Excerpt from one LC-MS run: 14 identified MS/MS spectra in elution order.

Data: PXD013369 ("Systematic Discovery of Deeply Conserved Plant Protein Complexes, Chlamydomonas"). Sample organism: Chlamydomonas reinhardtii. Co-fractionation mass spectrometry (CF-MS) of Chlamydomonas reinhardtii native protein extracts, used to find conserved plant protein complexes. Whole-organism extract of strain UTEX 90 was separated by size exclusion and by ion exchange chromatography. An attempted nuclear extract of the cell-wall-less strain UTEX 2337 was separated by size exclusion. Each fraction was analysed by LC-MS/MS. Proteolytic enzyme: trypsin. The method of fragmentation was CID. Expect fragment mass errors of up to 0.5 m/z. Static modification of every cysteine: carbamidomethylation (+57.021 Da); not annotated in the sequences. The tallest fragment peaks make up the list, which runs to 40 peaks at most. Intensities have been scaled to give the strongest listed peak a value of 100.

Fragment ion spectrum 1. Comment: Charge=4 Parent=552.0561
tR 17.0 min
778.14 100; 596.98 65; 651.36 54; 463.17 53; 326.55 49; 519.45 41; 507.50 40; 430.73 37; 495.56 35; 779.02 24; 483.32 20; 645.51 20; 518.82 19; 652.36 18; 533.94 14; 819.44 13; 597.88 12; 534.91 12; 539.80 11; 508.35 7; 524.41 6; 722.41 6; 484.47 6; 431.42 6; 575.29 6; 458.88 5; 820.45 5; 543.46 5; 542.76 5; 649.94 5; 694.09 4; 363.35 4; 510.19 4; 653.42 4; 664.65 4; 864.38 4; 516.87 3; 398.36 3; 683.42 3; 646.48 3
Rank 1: AEKPQEKPAAAAPPPAPAPAPAK
Certainty: highly likely
Modifications: none | Chemical formula: C100H161N27O29 | Bonds covered: 8 of 22 | Protein: CBM20 domain-containing protein (CHLRE_09g394621v5, A0A2K3DEH1) | Precursor neutral mass: 2204.195 Da
Annotation: 430.73 b13^3+, 458.88 y10^2+, 463.17 b14^3+, 483.32 y5, 484.47 y5 isotope, 495.56 b15^3+, 507.50 y11^2+, 542.76 y12^2+, 596.98 b12^2+, 645.51 b13^2+, 651.36 y7, 652.36 y7 isotope, 683.42 b6, 694.09 b14^2+, 722.41 y8, 778.14 b16^2+, 819.44 y9, 820.45 y9 isotope

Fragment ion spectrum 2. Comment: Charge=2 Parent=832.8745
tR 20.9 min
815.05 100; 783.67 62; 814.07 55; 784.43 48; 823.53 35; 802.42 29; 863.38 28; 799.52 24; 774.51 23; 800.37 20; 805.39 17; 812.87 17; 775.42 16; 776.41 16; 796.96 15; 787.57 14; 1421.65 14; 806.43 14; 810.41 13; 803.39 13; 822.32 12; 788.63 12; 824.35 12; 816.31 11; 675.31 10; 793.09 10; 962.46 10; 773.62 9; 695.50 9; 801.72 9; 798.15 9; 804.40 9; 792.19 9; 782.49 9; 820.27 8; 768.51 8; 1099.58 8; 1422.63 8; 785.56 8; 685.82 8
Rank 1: IYECHVGMSSQEPK
Certainty: almost certain
Modifications: only the fixed ones | Chemical formula: C70H109N19O24S2 | Bonds covered: 6 of 13 | Protein: 1,4-alpha-glucan branching enzyme (CHLRE_06g270100v5, A0A2K3DNA7) | Precursor neutral mass: 1663.734 Da
Annotation: 675.31 y6 or a5, 774.51 a6, 776.41 y13^2+, 802.42 b6, 803.39 b6 isotope, 806.43 y7, 823.53 prec-18^2+, 863.38 y8, 962.46 y9, 1099.58 y10, 1421.65 b12, 1422.63 b12 isotope

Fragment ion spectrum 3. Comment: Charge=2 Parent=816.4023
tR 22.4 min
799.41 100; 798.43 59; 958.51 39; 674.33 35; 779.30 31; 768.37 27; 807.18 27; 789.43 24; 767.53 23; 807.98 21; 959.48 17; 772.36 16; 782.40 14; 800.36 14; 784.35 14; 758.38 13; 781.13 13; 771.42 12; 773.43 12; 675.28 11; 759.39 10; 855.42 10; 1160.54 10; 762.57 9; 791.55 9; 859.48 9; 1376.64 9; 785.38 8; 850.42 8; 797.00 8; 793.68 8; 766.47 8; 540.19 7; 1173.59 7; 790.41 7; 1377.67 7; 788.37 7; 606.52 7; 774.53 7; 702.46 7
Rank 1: VRSESDVAAEEAAAAR
Certainty: highly likely
Modifications: none | Chemical formula: C65H110N22O27 | Bonds covered: 6 of 15 | Protein: Prefoldin subunit 2 (CHLRE_07g342250v5, A0A2K3DKL0) | Precursor neutral mass: 1630.790 Da
Annotation: 674.33 b6, 675.28 b6 isotope, 771.42 y8-17, 788.37 y8, 807.18 prec-18^2+, 859.48 y9, 958.51 y10, 959.48 y10 isotope, 1160.54 y12, 1173.59 b11, 1376.64 y14, 1377.67 y14 isotope

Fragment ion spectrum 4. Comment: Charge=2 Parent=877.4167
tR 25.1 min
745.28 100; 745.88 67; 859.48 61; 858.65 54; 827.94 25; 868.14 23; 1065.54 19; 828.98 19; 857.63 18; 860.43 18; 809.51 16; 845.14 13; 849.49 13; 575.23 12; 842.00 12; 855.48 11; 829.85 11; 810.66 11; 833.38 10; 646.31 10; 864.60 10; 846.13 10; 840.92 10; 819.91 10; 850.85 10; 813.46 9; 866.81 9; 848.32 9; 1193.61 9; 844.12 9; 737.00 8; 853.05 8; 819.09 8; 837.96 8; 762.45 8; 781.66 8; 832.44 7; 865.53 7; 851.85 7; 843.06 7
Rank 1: YTPAQQGAQYASGAGQR
Certainty: highly likely
Modifications: none | Chemical formula: C74H112N24O26 | Bonds covered: 6 of 16 | Protein: SKI-interacting protein SKIP SNW domain-containing protein (CHLRE_01g051100v5, A0A2K3E831) | Precursor neutral mass: 1752.819 Da
Annotation: 575.23 y6, 646.31 y7, 745.28 y15^2+, 809.51 y8, 1065.54 y11, 1193.61 y12

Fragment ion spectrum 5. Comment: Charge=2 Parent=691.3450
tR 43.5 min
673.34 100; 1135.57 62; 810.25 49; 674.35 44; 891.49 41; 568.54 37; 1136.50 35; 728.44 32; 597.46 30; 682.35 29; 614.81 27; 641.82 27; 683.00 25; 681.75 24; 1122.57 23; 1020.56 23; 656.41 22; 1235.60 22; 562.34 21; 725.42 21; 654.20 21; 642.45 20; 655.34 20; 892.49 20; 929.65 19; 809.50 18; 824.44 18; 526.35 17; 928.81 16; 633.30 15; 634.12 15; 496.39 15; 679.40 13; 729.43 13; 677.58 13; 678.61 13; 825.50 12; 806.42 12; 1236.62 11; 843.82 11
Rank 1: VFDEYMTHVLK
Certainty: almost certain
Modifications: none | Chemical formula: C64H96N14O18S | Bonds covered: 9 of 10 | Protein: Uncharacterized protein (CHLRE_06g258700v5, A0A2K3DMK8) | Precursor neutral mass: 1380.675 Da
Annotation: 496.39 y4, 568.54 y9^2+, 597.46 y5, 641.82 y10^2+, 654.20 b5, 682.35 prec-18^2+, 728.44 y6, 729.43 y6 isotope, 891.49 y7, 892.49 y7 isotope, 1020.56 y8, 1122.57 b9, 1135.57 y9, 1136.50 y9 isotope, 1235.60 b10, 1236.62 b10 isotope

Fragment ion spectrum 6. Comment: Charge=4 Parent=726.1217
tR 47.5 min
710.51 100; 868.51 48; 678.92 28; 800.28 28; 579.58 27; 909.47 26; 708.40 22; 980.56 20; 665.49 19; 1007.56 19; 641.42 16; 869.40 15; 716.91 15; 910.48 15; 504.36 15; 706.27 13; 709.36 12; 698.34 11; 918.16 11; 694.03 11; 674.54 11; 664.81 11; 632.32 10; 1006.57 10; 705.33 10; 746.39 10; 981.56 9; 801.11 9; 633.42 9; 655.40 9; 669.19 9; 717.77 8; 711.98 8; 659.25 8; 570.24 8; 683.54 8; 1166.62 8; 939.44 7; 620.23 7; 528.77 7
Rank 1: RPAAEVEDAKTM[+15.9949]IAVHWAYLEPM[+15.9949]LK
Certainty: highly likely
Modifications: oxidation on M12 and oxidation on M23 | Chemical formula: C130H205N33O38S2 | Bonds covered: 8 of 24 | Protein: Fe-assimilating protein 1 (h43, Q9LD42) | Precursor neutral mass: 2900.458 Da
Annotation: 504.36 y4, 579.58 b16^3+, 655.40 y16^3+, 678.92 y17^3+, 746.39 y6, 800.28 b15^2+ or b21^3+, 868.51 b8 or b16^2+, 909.47 y7, 910.48 y7 isotope, 918.16 y15^2+, 939.44 b9, 980.56 y8, 981.56 y8 isotope, 1166.62 y9

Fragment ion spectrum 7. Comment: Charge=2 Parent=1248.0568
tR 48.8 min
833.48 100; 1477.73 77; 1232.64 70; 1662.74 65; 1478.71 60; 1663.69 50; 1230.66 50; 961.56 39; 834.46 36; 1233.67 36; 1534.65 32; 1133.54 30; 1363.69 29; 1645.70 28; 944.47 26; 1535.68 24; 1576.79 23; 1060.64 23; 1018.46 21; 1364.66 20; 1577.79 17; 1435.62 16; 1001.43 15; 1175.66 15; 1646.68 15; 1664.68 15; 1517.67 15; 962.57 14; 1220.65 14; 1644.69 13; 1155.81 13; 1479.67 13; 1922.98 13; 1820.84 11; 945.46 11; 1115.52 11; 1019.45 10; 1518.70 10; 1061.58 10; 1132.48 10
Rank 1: NAAGMETDEVNMGDVQPDYTIPK
Certainty: highly likely
Modifications: none | Chemical formula: C104H163N27O40S2 | Bonds covered: 10 of 22 | Protein: Uncharacterized protein (CHLRE_12g502300v5, A8IJE5) | Precursor neutral mass: 2494.099 Da
Annotation: 833.48 y7, 834.46 y7 isotope, 944.47 y8-17, 945.46 y8-17 isotope, 961.56 y8, 962.57 y8 isotope, 1001.43 b10-17, 1018.46 b10, 1019.45 b10 isotope, 1060.64 y9, 1061.58 y9 isotope, 1115.52 b11-17, 1132.48 b11, 1155.81 y21^2+, 1175.66 y10, 1232.64 y11, 1233.67 y11 isotope, 1363.69 y12, 1364.66 y12 isotope, 1435.62 b14, 1477.73 y13, 1478.71 y13 isotope, 1517.67 b15-17, 1518.70 b15-17 isotope, 1534.65 b15, 1535.68 b15 isotope, 1576.79 y14, 1577.79 y14 isotope, 1644.69 b16-18, 1645.70 b16-17, 1646.68 b16-17 isotope, 1662.74 b16, 1663.69 b16 isotope, 1820.84 y16

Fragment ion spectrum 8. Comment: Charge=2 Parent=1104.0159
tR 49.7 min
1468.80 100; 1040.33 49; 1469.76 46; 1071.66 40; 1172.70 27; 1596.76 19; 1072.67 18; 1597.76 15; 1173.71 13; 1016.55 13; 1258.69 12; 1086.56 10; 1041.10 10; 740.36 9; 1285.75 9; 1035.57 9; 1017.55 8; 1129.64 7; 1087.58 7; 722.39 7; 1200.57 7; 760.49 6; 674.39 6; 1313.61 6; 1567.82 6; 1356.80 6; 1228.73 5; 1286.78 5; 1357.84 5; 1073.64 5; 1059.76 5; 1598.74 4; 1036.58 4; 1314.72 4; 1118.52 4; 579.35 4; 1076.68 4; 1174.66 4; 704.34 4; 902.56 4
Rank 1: GAPQQEPSVLSQCFVGMESR
Certainty: highly likely
Modifications: only the fixed ones | Chemical formula: C92H147N27O32S2 | Bonds covered: 5 of 19 | Protein: RING-type E3 ubiquitin transferase (CHLRE_09g398350v5, A0A2K3DD15) | Precursor neutral mass: 2206.017 Da
Annotation: 579.35 y5, 1040.33 y18^2+, 1076.68 b11-18, 1200.57 y10, 1313.61 y11, 1314.72 y11 isotope, 1596.76 y14, 1597.76 y14 isotope

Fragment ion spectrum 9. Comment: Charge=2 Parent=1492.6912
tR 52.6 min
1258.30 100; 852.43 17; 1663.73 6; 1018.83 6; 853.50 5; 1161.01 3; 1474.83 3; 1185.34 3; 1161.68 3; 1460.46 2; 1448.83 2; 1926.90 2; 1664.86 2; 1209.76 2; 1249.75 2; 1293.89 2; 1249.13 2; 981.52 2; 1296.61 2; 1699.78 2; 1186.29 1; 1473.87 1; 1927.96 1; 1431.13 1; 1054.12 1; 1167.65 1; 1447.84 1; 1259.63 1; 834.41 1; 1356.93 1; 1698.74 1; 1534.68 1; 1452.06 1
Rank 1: LGDLAPPPPLSGGEEEEEWEPPPDGDVR
Certainty: highly likely
Modifications: none | Chemical formula: C131H194N32O48 | Bonds covered: 7 of 27 | Precursor neutral mass: 2983.368 Da
Annotation: 852.43 y8, 853.50 y8 isotope, 981.52 y9, 1161.01 y21^2+, 1209.76 y22^2+, 1258.30 y23^2+, 1296.61 y11, 1926.90 y17, 1927.96 y17 isotope

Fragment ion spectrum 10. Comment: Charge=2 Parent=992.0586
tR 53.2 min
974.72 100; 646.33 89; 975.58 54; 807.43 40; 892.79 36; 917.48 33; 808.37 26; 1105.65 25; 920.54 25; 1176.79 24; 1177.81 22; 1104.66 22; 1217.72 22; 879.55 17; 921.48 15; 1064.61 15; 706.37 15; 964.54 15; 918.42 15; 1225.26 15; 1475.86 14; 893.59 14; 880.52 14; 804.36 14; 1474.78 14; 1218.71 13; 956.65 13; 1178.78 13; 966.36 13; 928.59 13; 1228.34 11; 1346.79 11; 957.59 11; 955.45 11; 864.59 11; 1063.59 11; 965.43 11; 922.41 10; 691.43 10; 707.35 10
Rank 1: AKPLVEQLIAITSGTDAGAK
Certainty: highly likely
Modifications: none | Chemical formula: C87H151N23O29 | Bonds covered: 8 of 19 | Protein: Plastid lipid-associated protein/fibrillin conserved domain-containing protein (CHLRE_07g325736v5, A0A2K3DJF7) | Precursor neutral mass: 1982.103 Da
Annotation: 706.37 y8, 807.43 y9, 808.37 y9 isotope, 879.55 b8, 892.79 y18^2+, 920.54 y10, 921.48 y10 isotope, 956.65 y19^2+, 974.72 b9-18, 975.58 b9-18 isotope, 1063.59 b10, 1104.66 y12, 1176.79 b11, 1177.81 b11 isotope, 1217.72 y13, 1218.71 y13 isotope, 1346.79 b13-18, 1474.78 y15, 1475.86 y15 isotope

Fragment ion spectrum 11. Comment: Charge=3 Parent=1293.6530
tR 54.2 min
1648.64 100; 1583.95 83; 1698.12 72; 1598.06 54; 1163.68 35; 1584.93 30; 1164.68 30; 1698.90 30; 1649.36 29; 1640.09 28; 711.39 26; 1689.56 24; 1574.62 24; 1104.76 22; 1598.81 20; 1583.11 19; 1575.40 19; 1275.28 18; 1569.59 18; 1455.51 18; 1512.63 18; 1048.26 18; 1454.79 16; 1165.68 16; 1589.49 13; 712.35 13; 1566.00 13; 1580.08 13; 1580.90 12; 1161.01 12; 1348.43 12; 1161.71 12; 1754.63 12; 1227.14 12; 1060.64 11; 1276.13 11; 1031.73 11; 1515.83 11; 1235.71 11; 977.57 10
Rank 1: TVGNIVTGNDMQTQVIINCGALACLHNLLMTNHKK
Certainty: highly likely
Modifications: only the fixed ones | Chemical formula: C163H276N50O51S4 | Bonds covered: 12 of 34 | Protein: Importin subunit alpha (CHLRE_04g215850v5, A8J9Q1) | Precursor neutral mass: 3877.937 Da
Annotation: 1048.26 y18^2+, 1104.76 y19^2+, 1161.01 y20^2+, 1227.14 y33^3+, 1235.71 y10, 1454.79 y25^2+, 1512.63 y26^2+, 1569.59 y27^2+, 1598.06 y28^2+, 1648.64 y29^2+, 1698.12 y30^2+, 1754.63 y31^2+

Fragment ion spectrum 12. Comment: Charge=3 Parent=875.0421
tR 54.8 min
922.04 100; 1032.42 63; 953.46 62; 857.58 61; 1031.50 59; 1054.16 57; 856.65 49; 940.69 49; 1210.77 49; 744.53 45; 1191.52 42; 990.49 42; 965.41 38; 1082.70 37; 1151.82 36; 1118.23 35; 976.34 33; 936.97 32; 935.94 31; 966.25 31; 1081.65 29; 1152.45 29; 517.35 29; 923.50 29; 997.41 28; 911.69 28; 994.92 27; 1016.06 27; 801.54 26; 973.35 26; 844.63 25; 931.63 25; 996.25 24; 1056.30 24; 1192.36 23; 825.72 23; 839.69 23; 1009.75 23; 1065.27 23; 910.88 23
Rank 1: KEQEDDDDDDPLDAFMGGLGAGGAGK
Certainty: highly likely
Modifications: none | Chemical formula: C107H163N29O46S | Bonds covered: 6 of 25 | Protein: RNA helicase (CHLRE_16g676400v5, A0A2K3CVC9) | Precursor neutral mass: 2622.104 Da
Annotation: 517.35 y7, 744.53 y10, 801.54 b14^2+, 940.69 b16^2+, 997.41 b18^2+ or y21^2+, 1054.16 b19^2+, 1082.70 b20^2+, 1118.23 b21^2+, 1210.77 b24^2+

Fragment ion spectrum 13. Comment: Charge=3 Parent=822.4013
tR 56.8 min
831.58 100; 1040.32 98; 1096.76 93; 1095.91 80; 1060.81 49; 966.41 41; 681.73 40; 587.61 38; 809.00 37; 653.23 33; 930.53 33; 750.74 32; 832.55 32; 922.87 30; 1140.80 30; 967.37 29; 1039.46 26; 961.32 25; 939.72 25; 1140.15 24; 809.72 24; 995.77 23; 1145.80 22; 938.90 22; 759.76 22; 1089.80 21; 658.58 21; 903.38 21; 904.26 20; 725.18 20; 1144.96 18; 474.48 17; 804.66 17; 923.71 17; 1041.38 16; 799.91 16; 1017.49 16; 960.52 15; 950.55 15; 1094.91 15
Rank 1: CTGTAMQVAASLLGSSVPIGSCAAR
Certainty: highly likely
Modifications: only the fixed ones | Chemical formula: C100H173N31O35S3 | Bonds covered: 7 of 24 | Protein: Protein transport protein SEC23 (CHLRE_03g180850v5, A8JH39) | Precursor neutral mass: 2464.182 Da
Annotation: 587.61 b12-18^2+, 653.23 b13^2+, 681.73 b14^2+, 725.18 b15^2+, 759.76 b16-18^2+, 809.00 y17^2+, 831.58 y8, 832.55 y8 isotope, 922.87 y19^2+, 930.53 y9, 1017.49 y10

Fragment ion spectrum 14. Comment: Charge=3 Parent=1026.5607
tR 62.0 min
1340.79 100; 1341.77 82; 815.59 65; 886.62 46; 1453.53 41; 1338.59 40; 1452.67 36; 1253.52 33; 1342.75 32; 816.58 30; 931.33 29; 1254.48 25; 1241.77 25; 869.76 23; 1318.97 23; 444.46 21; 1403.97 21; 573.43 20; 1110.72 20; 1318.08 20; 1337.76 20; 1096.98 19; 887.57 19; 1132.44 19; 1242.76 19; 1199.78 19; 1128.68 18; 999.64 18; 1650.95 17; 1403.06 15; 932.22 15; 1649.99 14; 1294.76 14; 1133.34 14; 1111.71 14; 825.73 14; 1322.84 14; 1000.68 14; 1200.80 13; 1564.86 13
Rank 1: VLAGGSAVQLDVMVPLVGTAAELANQEGLVR
Certainty: highly likely
Modifications: none | Chemical formula: C134H229N37O43S | Bonds covered: 13 of 30 | Protein: pyruvate, phosphate dikinase (CHLRE_17g734548v5, A0A2K3CR97) | Precursor neutral mass: 3076.660 Da
Annotation: 444.46 y4, 573.43 y5, 815.59 y7, 816.58 y7 isotope, 825.73 b17^2+, 869.76 y17^2+, 886.62 y8, 887.57 y8 isotope, 931.33 b20-18^2+, 999.64 y9, 1000.68 y9 isotope, 1096.98 b23^2+, 1110.72 b12, 1128.68 y10, 1132.44 b24^2+, 1199.78 y11, 1200.80 y11 isotope, 1241.77 b13, 1242.76 b13 isotope, 1253.52 b26^2+, 1318.08 b27^2+, 1322.84 b14-18, 1340.79 b14 or y26^2+, 1403.06 b29^2+, 1452.67 b30^2+, 1649.99 b17, 1650.95 b17 isotope